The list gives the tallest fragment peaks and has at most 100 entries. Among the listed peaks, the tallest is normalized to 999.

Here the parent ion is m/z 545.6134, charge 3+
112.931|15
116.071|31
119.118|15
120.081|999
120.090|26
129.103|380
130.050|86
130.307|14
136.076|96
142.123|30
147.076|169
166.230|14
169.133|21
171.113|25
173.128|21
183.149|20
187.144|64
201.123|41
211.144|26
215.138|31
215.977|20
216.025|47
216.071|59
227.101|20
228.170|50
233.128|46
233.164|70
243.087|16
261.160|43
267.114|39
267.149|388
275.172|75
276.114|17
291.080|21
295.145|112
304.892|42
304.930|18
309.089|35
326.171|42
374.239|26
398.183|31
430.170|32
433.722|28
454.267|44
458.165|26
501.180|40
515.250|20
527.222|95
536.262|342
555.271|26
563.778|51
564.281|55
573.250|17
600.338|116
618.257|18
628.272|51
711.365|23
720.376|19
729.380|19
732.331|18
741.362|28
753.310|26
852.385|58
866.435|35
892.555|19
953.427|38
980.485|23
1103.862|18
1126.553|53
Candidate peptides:
1. FFITPYHEPEVKQ	0.99
PTMs: none
Chemical formula: C79H111N17O21
Precursor mass error: +2.6 ppm
Intensity explained: 62%
From protein: Uncharacterized protein (HERILL_LOCUS7955, A0A7R8UQI8)
Protein positions: 637-649
Precursor neutral mass: 1633.818 Da
Residues whose order the peaks leave open: I3-T4, P9-E10
Peak annotations: F immonium (120.081) | a2 (267.149) | y1 (147.076) | y5 (600.338) | b2 (295.145) | Y immonium (136.076) | int(PYHE) (527.222) | y1-NH3 (130.050) | y2 (275.172) | int(FI-CO) (233.164) | int(IT-CO) (187.144) | y9²⁺+i (564.281) | y9 (1126.553) | y9²⁺ (563.778) | int(VK) (228.170) | int(PEVK) (454.267) | int(FI) (261.160) | int(PEV) (326.171) | y7 (866.435) | int(YHE) (430.170) | int(IT) (215.138) | int(PYH) (398.183) | y7²⁺ (433.722) | y3 (374.239) | y9-NH3²⁺ (555.271) | y6-H2O (711.365) | y8²⁺ (515.250) | int(EP) (227.101) | y6 (729.380)

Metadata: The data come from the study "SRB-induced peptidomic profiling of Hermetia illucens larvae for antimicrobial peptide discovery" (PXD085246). In terms of species, the sample is from Hermetia illucens. Sample details: material: whole larvae; time: fifth-instar larvae, 24 h after challenge; treatment: untreated control; extract: 8 M urea lysate, ultrafiltration filtrate (peptides). No protease digestion was performed before the peptides were measured. Precursors were fragmented using HCD; instrument: Q Exactive HF-X.